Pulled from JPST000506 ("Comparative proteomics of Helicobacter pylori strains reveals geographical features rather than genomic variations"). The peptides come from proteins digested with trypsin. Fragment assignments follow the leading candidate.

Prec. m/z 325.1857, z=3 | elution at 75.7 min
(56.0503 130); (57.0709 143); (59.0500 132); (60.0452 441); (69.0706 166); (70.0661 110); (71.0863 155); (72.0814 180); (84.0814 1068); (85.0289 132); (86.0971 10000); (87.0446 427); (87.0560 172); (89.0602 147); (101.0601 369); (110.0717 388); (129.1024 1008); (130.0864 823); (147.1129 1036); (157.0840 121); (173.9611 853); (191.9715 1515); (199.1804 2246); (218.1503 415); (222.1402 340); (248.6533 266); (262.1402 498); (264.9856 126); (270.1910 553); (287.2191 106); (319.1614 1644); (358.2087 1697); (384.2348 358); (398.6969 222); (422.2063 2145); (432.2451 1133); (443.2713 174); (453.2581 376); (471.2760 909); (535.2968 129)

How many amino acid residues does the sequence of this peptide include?
It contains 9 residues.

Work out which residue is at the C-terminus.
K, that is, lysine.

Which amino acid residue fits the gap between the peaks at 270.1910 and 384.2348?
The gap amounts to 114.0438; the matching residue is asparagine (N) at residue mass 114.0429.

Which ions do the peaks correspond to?
147.1129 y1, 262.1402 y2, 319.1614 y3, 432.2451 y4, 270.1910 b2, 384.2348 b3, 129.1024 y1-H2O, 130.0864 y1-NH3, 453.2581 b4-H2O, 60.0452 imm(S), 84.0814 imm(K-NH3), 86.0971 imm(L/I), 87.0560 imm(N)

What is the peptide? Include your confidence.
{"RLNSALGDK": "confident"}